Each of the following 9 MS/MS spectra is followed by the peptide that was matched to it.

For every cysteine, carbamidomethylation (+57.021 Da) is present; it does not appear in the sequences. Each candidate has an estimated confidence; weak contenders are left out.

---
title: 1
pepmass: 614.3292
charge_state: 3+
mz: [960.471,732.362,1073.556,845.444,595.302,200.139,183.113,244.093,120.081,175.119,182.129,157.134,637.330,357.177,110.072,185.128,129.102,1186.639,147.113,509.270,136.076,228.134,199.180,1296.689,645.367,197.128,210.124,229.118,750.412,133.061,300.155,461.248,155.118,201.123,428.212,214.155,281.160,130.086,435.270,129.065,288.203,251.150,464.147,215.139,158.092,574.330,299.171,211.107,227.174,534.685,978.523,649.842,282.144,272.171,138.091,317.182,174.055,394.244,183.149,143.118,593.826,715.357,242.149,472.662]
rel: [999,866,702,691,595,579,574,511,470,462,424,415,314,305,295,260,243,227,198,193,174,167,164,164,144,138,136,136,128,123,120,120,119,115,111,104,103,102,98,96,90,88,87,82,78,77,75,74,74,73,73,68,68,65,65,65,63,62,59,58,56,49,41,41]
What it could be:
#1 QVALDQLIDLHCFLR (confidence 0.99)
Error: -0.4 ppm
Peak assignments:
110.07 → imm H
120.08 → imm F
157.13 → internal AL-CO
158.09 → y1-NH3
175.12 → y1
185.13 → internal AL
199.18 → internal LI-CO
200.14 → a2
201.12 → internal LD-CO
210.12 → b2-H2O
211.11 → b2-NH3
214.16 → internal QL-CO
227.17 → internal LI
228.13 → b2
229.12 → internal LD
242.15 → internal QL
244.09 → internal DQ
251.15 → internal LH
281.16 → b3-H2O
282.14 → b3-NH3
288.20 → y2
299.17 → b3
300.16 → internal ALD
357.18 → internal LDQ
394.24 → b4-H2O
428.21 → internal ALDQ
435.27 → y3
509.27 → b5-H2O
593.83 → y9^2
595.30 → y4
637.33 → b6-H2O
732.36 → y5
750.41 → b7-H2O
845.44 → y6
960.47 → y7
978.52 → b9-H2O
1073.56 → y8
1186.64 → y9
1296.69 → y10-H2O

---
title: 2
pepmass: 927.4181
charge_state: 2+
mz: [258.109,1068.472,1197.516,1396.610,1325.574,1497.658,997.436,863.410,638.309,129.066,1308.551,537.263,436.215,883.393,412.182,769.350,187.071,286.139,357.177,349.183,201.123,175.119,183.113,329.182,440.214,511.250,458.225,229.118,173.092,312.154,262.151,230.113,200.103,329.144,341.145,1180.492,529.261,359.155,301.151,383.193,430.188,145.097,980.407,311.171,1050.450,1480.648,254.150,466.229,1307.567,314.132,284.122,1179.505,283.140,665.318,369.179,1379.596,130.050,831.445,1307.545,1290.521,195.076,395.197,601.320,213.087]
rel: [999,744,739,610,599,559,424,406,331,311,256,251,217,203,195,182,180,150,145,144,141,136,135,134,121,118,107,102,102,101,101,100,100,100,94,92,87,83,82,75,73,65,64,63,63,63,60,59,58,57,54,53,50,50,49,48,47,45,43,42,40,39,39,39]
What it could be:
#1 AGEVTAQEANNMTTSSSR (confidence 0.99)
Error: -0.3 ppm
Peak assignments:
129.07 → b2
145.10 → internal TA-CO
173.09 → internal TA
175.12 → y1
183.11 → internal VT-H2O
187.07 → internal GE
200.10 → internal AQ
201.12 → internal VT
229.12 → internal EV
230.11 → a3
258.11 → b3
262.15 → y2
283.14 → internal TAQ-H2O
286.14 → internal GEV
301.15 → internal TAQ
329.14 → internal AQE
329.18 → a4
349.18 → y3
357.18 → b4
436.22 → y4
440.21 → b5-H2O
458.23 → b5
511.25 → b6-H2O
529.26 → b6
537.26 → y5
638.31 → y6
769.35 → y7
883.39 → y8
980.41 → y9-NH3
997.44 → y9
1068.47 → y10
1179.51 → y11-H2O
1180.49 → y11-NH3
1197.52 → y11
1307.57 → y12-H2O
1308.55 → y12-NH3
1325.57 → y12
1379.60 → y13-NH3
1396.61 → y13
1497.66 → y14

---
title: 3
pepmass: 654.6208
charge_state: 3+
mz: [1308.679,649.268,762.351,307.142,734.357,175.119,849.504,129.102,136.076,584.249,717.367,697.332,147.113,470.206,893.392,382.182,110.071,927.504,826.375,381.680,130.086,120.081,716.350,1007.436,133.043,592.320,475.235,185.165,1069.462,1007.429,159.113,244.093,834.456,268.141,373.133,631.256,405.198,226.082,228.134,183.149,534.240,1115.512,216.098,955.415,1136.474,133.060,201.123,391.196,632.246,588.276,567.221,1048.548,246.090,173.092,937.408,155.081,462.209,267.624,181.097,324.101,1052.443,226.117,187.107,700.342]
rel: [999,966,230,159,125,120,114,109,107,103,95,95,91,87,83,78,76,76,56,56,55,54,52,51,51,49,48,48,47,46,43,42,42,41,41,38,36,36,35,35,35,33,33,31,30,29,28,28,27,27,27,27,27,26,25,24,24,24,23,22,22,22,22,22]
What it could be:
#1 [Gln->pyro-Glu]-QRHEDIMNEELNYCK (confidence 0.99)
Error: -0.1 ppm
Peak assignments:
110.07 → imm H
129.10 → y1-H2O
130.09 → y1-NH3
133.04 → imm C(cam)
136.08 → imm Y
147.11 → y1
216.10 → internal NE-CO
226.08 → internal NE-H2O
228.13 → internal LN
244.09 → internal NE
246.09 → internal MN
267.62 → b4^2
268.14 → b2
307.14 → y2
324.10 → internal YC
373.13 → internal NEE
381.68 → b6^2
391.20 → internal LNY
405.20 → b3
470.21 → y3
534.24 → b4
567.22 → y4-NH3
584.25 → y4
631.26 → b5-H2O
632.25 → b5-NH3
649.27 → b5
697.33 → y5
734.36 → a6
762.35 → b6
826.38 → y6
893.39 → b7
937.41 → y7-H2O
955.42 → y7
1007.44 → b8
1052.44 → y8-NH3
1069.46 → y8
1136.47 → b9

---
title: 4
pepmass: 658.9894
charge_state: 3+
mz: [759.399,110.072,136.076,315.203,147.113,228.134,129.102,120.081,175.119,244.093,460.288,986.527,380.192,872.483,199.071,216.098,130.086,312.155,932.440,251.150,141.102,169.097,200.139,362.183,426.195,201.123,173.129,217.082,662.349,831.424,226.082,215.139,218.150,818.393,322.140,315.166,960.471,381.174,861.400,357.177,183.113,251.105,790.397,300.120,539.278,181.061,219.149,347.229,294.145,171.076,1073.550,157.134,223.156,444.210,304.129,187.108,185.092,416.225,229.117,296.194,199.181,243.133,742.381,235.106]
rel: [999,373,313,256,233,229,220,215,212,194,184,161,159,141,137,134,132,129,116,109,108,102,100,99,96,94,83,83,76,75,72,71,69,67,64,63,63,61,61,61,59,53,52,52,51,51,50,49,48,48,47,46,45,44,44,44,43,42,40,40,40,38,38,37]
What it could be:
#1 APFHDLHNMYASYLPAK (confidence 0.90)
Error: +0.3 ppm
Peak assignments:
110.07 → imm H
120.08 → imm F
129.10 → y1-H2O
130.09 → y1-NH3
136.08 → imm Y
141.10 → a2
147.11 → y1
169.10 → b2
200.14 → y2-H2O
201.12 → y2-NH3
218.15 → y2
304.13 → internal YAS-H2O
315.20 → y3
322.14 → internal YAS
790.40 → a7
818.39 → b7
932.44 → b8

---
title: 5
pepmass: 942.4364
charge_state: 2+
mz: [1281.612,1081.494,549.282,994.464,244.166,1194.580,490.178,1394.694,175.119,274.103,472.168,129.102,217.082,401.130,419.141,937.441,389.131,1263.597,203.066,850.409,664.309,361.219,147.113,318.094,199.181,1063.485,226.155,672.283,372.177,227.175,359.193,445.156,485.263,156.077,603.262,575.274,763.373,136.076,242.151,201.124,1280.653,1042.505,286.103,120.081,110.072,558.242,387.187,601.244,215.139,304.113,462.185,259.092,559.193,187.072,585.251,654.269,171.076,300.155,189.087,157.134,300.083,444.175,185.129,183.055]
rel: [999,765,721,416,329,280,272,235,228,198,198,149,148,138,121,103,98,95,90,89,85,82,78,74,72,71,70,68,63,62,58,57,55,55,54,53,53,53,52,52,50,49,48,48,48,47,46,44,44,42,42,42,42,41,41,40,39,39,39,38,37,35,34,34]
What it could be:
#1 TDSDAISLSGSSVDGMSVR (confidence 0.99)
Error: +0.2 ppm
Peak assignments:
157.13 → internal AI-CO
175.12 → y1
185.13 → internal AI
187.07 → internal DA
189.09 → a2
201.12 → internal IS
203.07 → internal DS
217.08 → b2
274.10 → internal SDA
286.10 → b3-H2O
300.08 → internal DSD-H2O
300.16 → internal DAI
304.11 → b3
318.09 → internal DSD
361.22 → y3
387.19 → internal SDAI
389.13 → internal DSDA
401.13 → b4-H2O
419.14 → b4
462.19 → a5
472.17 → b5-H2O
490.18 → b5
549.28 → y5
585.25 → b6-H2O
603.26 → b6
664.31 → y6
672.28 → b7-H2O
763.37 → y7
850.41 → y8
937.44 → y9
994.46 → y10
1063.49 → y11-H2O
1081.49 → y11
1194.58 → y12
1263.60 → y13-H2O
1281.61 → y13
1394.69 → y14

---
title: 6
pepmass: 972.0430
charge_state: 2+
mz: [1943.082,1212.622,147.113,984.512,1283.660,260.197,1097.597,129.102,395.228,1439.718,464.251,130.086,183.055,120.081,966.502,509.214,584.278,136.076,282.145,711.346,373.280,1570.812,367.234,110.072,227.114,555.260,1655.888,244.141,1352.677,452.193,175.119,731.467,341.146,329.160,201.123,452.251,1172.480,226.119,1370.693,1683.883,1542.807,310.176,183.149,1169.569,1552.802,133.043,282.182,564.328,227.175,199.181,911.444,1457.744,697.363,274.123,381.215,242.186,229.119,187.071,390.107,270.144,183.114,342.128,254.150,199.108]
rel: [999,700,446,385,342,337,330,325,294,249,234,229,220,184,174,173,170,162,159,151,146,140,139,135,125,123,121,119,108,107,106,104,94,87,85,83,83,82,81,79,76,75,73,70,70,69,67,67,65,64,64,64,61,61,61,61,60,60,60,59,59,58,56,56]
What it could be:
#1 SRPQDLSSLIDASSLLLK (confidence 0.99)
Error: -1.1 ppm
Peak assignments:
129.10 → y1-H2O
130.09 → y1-NH3
147.11 → y1
183.11 → internal LS-H2O
187.07 → internal DA
199.18 → internal LI-CO
201.12 → internal LS
226.12 → internal PQ
227.11 → b2-NH3
227.18 → internal LI
229.12 → internal DL
242.19 → y2-H2O
244.14 → b2
260.20 → y2
341.15 → internal PQD
373.28 → y3
584.28 → b5
697.36 → b6
731.47 → y7
966.50 → b9-H2O
984.51 → b9
1097.60 → b10
1212.62 → b11
1283.66 → b12
1352.68 → b13-H2O
1370.69 → b13
1439.72 → b14-H2O
1542.81 → a15
1552.80 → b15-H2O
1570.81 → b15
1655.89 → a16
1683.88 → b16
1943.08 → p

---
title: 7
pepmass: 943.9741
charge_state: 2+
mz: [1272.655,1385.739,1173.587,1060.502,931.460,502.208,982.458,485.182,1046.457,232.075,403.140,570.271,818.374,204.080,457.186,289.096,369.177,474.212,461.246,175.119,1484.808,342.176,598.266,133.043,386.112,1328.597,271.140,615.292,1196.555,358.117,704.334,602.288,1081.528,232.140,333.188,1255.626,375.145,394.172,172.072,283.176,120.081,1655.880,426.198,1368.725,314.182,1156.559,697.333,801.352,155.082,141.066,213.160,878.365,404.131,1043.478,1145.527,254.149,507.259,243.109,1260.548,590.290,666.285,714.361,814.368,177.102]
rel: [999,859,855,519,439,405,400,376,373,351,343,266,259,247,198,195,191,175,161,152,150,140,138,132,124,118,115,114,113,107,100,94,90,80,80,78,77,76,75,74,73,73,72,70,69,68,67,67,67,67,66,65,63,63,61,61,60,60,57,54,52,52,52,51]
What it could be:
#1 CAGNVIVLELNNEQTGR (confidence 0.99)
Error: +1.1 ppm
Peak assignments:
133.04 → a1
172.07 → internal GN
175.12 → y1
204.08 → a2
213.16 → internal VI
232.08 → b2
232.14 → y2
243.11 → internal AGN
271.14 → internal GNV
289.10 → b3
333.19 → y3
342.18 → internal LNN
375.15 → a4
386.11 → b4-NH3
403.14 → b4
461.25 → y4
474.21 → a5
485.18 → b5-NH3
502.21 → b5
590.29 → y5
598.27 → b6-NH3
615.29 → b6
697.33 → b7-NH3
704.33 → y6
714.36 → b7
801.35 → y7-NH3
818.37 → y7
931.46 → y8
1043.48 → y9-NH3
1060.50 → y9
1156.56 → y10-NH3
1173.59 → y10
1255.63 → y11-NH3
1272.66 → y11
1385.74 → y12
1484.81 → y13
1655.88 → y15

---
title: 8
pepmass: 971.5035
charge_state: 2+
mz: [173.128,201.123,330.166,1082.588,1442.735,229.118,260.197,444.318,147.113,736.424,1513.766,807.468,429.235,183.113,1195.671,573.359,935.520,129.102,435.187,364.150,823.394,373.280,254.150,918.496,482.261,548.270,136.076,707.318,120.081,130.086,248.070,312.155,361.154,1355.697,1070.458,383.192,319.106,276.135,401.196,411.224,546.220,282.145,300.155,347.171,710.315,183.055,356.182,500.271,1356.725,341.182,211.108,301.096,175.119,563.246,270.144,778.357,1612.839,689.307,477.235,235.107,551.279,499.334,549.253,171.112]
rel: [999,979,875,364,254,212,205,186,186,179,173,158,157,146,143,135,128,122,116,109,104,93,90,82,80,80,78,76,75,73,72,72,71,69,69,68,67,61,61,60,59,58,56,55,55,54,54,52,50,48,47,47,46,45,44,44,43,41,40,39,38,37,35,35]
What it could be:
#1 TVEVASCIFQAYEAIIK (confidence 0.99)
Error: +0.4 ppm
Peak assignments:
120.08 → imm F
129.10 → y1-H2O
130.09 → y1-NH3
136.08 → imm Y
147.11 → y1
171.11 → internal VA
173.13 → a2
183.11 → b2-H2O
201.12 → b2
211.11 → internal VE-H2O
229.12 → internal VE
235.11 → internal AY
248.07 → internal SC
260.20 → y2
276.14 → internal FQ
282.15 → internal EVA-H2O
300.16 → internal EVA
301.10 → internal ASC-H2O
312.16 → b3-H2O
319.11 → internal ASC
330.17 → b3
347.17 → internal FQA
361.15 → internal SCI
364.15 → internal AYE
373.28 → y3
411.22 → b4-H2O
429.24 → b4
435.19 → internal AYEA
444.32 → y4
477.24 → internal YEAI
482.26 → b5-H2O
500.27 → b5
573.36 → y5
736.42 → y6
807.47 → y7
918.50 → y8-NH3
935.52 → y8
1082.59 → y9
1195.67 → y10
1355.70 → y11
1442.74 → y12
1513.77 → y13
1612.84 → y14

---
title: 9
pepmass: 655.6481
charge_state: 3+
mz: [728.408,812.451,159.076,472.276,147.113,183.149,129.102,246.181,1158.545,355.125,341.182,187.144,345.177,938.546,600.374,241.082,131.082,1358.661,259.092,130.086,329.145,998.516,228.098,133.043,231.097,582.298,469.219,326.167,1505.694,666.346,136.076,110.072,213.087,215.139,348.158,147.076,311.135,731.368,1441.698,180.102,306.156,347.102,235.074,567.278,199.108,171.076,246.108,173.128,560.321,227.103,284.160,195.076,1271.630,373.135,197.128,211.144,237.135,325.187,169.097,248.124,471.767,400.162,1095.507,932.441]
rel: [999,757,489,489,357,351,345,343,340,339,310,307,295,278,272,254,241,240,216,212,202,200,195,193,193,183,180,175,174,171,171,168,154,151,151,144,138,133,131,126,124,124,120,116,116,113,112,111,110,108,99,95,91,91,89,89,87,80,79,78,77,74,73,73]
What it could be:
#1 TGSTLM[Oxidation]SLCGEPDKPEVK (confidence 0.99)
Error: -0.3 ppm
Peak assignments:
129.10 → y1-H2O
130.09 → y1-NH3
131.08 → a2
133.04 → imm C(cam)
147.11 → y1
159.08 → b2
228.10 → b3-H2O
246.11 → b3
246.18 → y2
329.15 → b4-H2O
341.18 → internal PDK
347.10 → internal CGE
348.16 → internal LM[Oxidation]S
472.28 → y4
567.28 → internal PDKPE
600.37 → y5
666.35 → internal PDKPEV
812.45 → y7
932.44 → y17^2
998.52 → y9
1158.55 → y10
1271.63 → y11
1358.66 → y12
1441.70 → y13-CH4SO
1505.69 → y13

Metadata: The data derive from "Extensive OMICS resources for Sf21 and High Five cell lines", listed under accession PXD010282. The study's record names Spodoptera frugiperda and Trichoplusia ni. Cleaved with trypsin. Where isotope peaks gave a fragment's charge, it was converted to its singly charged m/z.